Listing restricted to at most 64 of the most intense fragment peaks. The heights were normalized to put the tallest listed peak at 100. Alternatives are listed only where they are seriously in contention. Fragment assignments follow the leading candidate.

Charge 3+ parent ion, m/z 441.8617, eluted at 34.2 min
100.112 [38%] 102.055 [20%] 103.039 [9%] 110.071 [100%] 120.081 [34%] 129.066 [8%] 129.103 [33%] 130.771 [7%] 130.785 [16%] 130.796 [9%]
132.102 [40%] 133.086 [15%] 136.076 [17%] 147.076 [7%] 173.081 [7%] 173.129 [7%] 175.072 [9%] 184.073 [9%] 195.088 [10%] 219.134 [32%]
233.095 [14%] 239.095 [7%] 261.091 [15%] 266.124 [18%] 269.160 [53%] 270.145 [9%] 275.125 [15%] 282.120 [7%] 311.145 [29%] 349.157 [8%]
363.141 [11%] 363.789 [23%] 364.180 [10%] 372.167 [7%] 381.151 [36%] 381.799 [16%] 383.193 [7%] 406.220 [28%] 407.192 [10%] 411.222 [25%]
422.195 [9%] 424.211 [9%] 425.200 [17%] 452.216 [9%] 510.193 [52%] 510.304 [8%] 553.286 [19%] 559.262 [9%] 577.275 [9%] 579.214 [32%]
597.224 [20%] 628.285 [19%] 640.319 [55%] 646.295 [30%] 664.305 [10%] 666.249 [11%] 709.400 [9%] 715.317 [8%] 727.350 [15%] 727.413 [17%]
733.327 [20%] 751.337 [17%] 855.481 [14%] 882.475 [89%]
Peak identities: 132.102 = y1 +L; 269.160 = y2 +H; 406.220 = y3 +H; 553.286 = y4 +F; 640.319 = y5 +S; 727.350 = y6 +S; 364.180 = y6²⁺; 266.124 = b2 +HQ; 381.151 = b3 +D; 510.193 = b4 +E; 597.224 = b5 +S; 363.141 = b3-H2O; 579.214 = b5-H2O; 666.249 = b6-H2O; 147.076 = SS-CO internal; 175.072 = SS internal; 275.125 = HH internal; 372.167 = SFH internal; 422.195 = FHH internal; 102.055 = imm. E; 110.071 = imm. H; 120.081 = imm. F
Proposed peptides: {"HQDESSSFHHL": "almost certain"}
Modified residues: none | Chemical formula: C56H78N18O20 | Theoretical neutral mass: 1322.5640 Da | Mass error: -0.5 ppm | Share of listed intensity explained: 47% | Bond coverage: 9 of 10 | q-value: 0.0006 | Neutral mass: 1322.563 Da

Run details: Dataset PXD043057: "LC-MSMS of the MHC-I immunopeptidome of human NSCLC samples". The biological source of the sample is Homo sapiens. Sample conditions: material: lung tumor tissue; clinical group: non-small cell lung carcinoma; extract: MHC class I immunoprecipitation (W6/32), eluted peptides. These peptides were analyzed without prior protease digestion. The peptides were measured on orbitrap.